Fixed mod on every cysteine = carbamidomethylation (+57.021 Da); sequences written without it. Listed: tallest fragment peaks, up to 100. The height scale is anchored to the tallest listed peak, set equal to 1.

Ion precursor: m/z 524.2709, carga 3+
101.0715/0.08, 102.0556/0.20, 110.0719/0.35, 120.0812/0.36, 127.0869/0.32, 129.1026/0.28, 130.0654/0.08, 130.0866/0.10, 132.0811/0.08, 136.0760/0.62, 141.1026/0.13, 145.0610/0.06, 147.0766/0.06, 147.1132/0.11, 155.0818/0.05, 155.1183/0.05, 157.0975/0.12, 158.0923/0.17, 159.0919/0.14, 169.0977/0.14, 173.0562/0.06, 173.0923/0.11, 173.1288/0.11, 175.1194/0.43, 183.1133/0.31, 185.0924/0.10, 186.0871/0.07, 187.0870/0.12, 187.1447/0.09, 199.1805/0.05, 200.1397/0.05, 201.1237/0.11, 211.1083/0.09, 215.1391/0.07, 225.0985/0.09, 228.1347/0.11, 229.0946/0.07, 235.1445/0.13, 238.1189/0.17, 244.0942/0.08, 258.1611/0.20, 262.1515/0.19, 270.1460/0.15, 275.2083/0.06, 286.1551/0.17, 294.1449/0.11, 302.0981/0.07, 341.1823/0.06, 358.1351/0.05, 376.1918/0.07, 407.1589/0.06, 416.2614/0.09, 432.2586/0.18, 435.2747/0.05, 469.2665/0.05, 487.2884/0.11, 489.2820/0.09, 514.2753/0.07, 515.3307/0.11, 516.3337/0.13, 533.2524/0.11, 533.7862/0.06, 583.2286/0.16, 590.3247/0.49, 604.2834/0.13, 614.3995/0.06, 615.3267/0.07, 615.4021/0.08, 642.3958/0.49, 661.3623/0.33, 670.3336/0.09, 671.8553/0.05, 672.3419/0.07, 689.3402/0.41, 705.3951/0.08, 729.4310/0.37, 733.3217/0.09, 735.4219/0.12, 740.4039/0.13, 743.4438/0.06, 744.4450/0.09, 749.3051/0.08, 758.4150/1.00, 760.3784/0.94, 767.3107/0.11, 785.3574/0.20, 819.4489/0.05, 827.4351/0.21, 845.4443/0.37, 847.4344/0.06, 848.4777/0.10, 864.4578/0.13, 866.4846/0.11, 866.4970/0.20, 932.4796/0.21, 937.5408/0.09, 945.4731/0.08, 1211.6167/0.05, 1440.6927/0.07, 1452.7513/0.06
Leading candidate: LNNEYAHSPLASVR (99%)
Modifications: none | Elemental formula: C68H107N21O22 | Theoretical neutral mass: 1569.7900 Da | Mass error: +0.6 ppm | Share of listed intensity explained: 24% | Backbone bonds with an ion: 8 of 13 | Taxon: Trypanosoma brucei | Observed mass: 1569.791 Da | Order not fixed by the main ion series: L1-N2, E4-Y5, P9-L10, A11-V13
Matched peaks: 136.0760 [imm(Y)]; 642.3958 [y6]; 175.1194 [y1]; 729.4310 [y7]; 110.0719 [imm(H)]; 102.0556 [imm(E)]; 432.2586 [y4]; 158.0923 [y1-NH3]; 228.1347 [b2]; 866.4846 [y8]; 848.4777 [y8-H2O]; 211.1083 [b2-NH3]; 672.3419 [y12^2+]; 615.3267 [y11^2+]; 1440.6927 [y13-NH3]; 407.1589 [int NEY]; 1211.6167 [y11-H2O]; 469.2665 [y9^2+]; 200.1397 [a2]; 358.1351 [int NNE]

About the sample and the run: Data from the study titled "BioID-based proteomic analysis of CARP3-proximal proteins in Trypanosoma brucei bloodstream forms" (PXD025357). The origin of the sample is Trypanosoma brucei. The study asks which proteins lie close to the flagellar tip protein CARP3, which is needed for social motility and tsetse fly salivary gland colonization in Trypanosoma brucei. The sample: material: cells; time: bloodstream form. The peptides result from digestion with trypsin. The instrument was Q Exactive. The peak lists were processed by MaxQuant, which moves fragments of known charge to their 1+ m/z.